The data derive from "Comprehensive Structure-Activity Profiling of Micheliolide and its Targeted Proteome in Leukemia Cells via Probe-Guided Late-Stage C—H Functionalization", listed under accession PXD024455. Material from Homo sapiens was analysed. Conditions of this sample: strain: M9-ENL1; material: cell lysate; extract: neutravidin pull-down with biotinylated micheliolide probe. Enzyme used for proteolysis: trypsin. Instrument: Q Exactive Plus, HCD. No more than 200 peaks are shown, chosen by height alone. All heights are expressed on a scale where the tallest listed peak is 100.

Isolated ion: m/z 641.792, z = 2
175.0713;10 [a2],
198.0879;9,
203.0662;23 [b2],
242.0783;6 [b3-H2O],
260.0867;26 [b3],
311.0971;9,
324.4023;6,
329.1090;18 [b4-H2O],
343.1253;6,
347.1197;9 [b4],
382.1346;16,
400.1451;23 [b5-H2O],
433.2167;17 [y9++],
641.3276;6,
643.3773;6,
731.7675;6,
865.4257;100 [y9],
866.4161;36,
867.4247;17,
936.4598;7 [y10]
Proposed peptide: SDGSAPSTSTASSK
Confidence in the match: very likely, 90%
Other candidates: none close
Mods: none
Molecular formula: C49H83N15O25
Organism: Homo sapiens
Observed mass: 1281.569 Da